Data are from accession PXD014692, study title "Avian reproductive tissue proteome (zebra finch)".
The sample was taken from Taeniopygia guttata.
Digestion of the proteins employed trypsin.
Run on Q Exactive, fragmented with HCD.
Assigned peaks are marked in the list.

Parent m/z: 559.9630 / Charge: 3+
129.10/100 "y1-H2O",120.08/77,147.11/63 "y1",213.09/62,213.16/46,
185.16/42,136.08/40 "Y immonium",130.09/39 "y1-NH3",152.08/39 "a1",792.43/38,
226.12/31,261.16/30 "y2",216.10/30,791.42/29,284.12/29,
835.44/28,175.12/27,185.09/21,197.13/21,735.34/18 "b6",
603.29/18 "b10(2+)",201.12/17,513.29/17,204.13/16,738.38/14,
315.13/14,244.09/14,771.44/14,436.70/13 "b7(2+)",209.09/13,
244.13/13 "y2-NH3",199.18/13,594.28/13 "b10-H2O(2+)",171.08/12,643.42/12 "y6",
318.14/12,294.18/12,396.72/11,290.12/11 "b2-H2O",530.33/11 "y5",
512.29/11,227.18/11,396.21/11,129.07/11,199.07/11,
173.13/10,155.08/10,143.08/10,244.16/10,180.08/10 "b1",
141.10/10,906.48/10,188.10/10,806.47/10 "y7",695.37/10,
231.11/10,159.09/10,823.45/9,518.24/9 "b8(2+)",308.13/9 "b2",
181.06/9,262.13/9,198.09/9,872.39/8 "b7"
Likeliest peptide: [Acetyl]-HQAQIDHYLGLVNK (good)
PTMs: acetylation on the N-terminus
Error: +2.2 ppm
Matched intensity: 36%
Bond coverage: 9 of 13
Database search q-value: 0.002
From protein: Reticulon (RTN4, H0Z9R5)
Measured neutral mass: 1676.867 Da
Order not fixed by the main ion series: A3-D6, L11-V12